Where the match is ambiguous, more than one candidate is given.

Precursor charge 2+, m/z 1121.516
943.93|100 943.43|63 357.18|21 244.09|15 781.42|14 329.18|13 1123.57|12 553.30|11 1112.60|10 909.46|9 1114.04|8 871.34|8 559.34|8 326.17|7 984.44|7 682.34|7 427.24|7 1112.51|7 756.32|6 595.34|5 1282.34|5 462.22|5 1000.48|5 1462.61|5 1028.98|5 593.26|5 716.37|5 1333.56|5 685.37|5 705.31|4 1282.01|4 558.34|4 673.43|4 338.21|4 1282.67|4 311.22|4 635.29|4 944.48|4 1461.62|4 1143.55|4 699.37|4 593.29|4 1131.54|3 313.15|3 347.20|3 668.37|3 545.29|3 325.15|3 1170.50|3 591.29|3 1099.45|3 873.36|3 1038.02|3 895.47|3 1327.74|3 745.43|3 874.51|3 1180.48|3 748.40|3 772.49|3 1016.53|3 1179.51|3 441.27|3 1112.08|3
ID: DAGIPLDVQYADIDYMDAEK
Estimated confidence: 0.99
Molecular formula: C98H148N22O36S; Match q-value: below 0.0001; Neutral mass: 2241.017 Da; Order not fixed by the main ion series: D1-G3, P5-D7, A18-K20
Fragment matches: 244.09 [b3]; 326.17 [int. PLD]; 329.18 [y3-H2O]; 347.20 [y3]; 357.18 [b4]; 462.22 [y4]; 553.30 [int. PLDVQ]; 593.26 [y5]; 682.34 [b7]; 716.37 [int. PLDVQY]; 756.32 [y6]; 781.42 [b8]; 871.34 [y7]; 909.46 [b9]; 943.43 [y16++]; 943.93 [y16++ M+1]; 984.44 [y8]; 1099.45 [y9]; 1112.51 [p-H2O++]; 1143.55 [b11]; 1170.50 [y10]; 1333.56 [y11]; 1461.62 [y12]; 1462.61 [y12 M+1]

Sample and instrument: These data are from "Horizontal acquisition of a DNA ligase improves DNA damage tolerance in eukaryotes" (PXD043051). The sample was obtained from Adineta vaga. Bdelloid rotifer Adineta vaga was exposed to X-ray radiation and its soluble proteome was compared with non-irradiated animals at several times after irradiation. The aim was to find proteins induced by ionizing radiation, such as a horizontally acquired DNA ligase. Sample details: material: whole animal soluble protein extract. The digesting enzyme was trypsin. MS used: timsTOF Pro.